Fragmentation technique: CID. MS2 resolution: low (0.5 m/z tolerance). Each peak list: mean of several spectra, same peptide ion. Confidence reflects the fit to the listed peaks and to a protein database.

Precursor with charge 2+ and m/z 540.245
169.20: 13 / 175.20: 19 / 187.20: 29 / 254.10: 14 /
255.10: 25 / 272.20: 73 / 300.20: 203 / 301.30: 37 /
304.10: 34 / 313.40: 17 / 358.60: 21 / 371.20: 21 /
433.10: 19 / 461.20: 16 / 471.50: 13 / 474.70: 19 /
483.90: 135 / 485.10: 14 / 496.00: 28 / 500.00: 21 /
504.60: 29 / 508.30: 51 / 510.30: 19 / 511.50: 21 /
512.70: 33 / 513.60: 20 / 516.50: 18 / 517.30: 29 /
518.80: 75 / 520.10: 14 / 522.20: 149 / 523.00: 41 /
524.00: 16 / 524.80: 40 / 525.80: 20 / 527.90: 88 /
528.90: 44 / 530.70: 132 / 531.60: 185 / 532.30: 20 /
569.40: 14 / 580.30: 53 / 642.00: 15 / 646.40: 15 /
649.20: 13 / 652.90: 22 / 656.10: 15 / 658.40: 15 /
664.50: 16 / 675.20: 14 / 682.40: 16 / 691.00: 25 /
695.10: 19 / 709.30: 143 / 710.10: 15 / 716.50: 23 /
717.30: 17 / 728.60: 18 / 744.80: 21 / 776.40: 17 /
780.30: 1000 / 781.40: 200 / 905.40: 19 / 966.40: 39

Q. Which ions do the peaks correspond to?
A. 304.10: y2+ +ER | 580.30: y4+ +M[Oxidation]E | 709.30: y5+ +E | 780.30: y6+ +A | 966.40: y7+ +W | 483.90: y7++ | 300.20: b2+ +IW | 371.20: b3+ +A | 272.20: a2+ | 781.40: y6+ iso1

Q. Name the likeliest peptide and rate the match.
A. IWAEM[Oxidation]EER
Estimated probability: 99%

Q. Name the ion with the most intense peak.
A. m/z 780.30 represents y6+, namely the last 6 residues (AEMEER), charge 1+.

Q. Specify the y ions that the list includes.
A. y2, y4, y5, y6 and y7.